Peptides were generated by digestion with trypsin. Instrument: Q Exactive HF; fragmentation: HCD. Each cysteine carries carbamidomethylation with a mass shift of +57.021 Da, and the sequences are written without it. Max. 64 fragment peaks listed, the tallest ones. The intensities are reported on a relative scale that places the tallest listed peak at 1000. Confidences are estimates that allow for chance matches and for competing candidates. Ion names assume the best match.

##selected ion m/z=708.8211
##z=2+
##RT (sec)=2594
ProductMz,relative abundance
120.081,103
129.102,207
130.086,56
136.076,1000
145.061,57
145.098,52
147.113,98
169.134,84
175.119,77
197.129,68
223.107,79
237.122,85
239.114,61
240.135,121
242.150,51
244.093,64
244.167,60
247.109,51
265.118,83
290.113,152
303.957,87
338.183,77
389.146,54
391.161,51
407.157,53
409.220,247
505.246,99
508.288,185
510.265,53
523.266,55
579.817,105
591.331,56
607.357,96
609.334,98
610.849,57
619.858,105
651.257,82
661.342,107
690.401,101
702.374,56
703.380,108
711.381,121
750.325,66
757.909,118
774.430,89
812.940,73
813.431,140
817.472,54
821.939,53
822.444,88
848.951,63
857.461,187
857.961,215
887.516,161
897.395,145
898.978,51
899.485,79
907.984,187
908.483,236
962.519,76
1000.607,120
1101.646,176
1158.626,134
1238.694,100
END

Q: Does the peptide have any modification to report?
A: No modifications to list.

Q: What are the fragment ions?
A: 147.113: y1; 244.167: y2; 651.257: y5; 750.325: y6; 897.395: y7; 244.093: b2; 407.157: b3; 129.102: y1-H2O; 130.086: y1-NH3; 389.146: b3-H2O; 120.081: imm(F); 136.076: imm(Y)

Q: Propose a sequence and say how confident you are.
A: ENYLFVCSCPK, probability 99%
Likely interfering peptide: GSYTAQFEHTILLRPTCK, 3+, precursor 708.03. Ions: 145.061: b2; 505.246: y4; 661.342: y5; 774.430: y6; 887.516: y7; 1101.646: y9